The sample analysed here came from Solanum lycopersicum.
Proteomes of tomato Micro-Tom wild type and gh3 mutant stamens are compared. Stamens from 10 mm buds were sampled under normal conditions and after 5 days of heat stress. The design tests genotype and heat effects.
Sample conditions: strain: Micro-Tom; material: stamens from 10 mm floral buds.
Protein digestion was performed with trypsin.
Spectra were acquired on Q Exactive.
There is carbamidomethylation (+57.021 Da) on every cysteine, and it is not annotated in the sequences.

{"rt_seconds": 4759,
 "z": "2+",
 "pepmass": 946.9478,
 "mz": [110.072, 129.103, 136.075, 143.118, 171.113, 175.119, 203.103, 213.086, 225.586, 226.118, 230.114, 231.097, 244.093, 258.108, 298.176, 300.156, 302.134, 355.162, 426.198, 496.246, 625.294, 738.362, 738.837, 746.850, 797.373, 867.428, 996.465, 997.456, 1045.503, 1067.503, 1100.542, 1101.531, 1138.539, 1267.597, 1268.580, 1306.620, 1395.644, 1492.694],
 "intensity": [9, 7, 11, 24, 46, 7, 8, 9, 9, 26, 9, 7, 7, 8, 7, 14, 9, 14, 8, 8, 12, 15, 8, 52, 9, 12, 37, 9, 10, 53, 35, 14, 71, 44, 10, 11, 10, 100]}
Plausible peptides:
  VAETPQEAAEEIESYAR (prob. 99%)
Modified residues: none
Chemical formula: C80H125N21O32
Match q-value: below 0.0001
Source protein: ABC transporter E family member 1 (ABCE1, A0A3Q7H7H5)
Residues: 333-349
Organism: Solanum lycopersicum
Annotation:
y1 +R: 175.119
y5: 625.294
y7 +EI: 867.428
y8 +E: 996.465
y9 +A: 1067.503
y10 +A: 1138.539
y12 +QE: 1395.644
y13 +P: 1492.694
y13 2+: 746.850
y14 2+ +T: 797.373
b2 +VA: 171.113
b3 +E: 300.156
a2: 143.118
int ET-CO: 203.103
int ET-H2O: 213.086
int PQ: 226.118
int QE-CO: 230.114
int ET: 231.097
int QE: 258.108
int AET: 302.134
int PQE: 355.162
int PQEA: 426.198
immonium Y: 136.075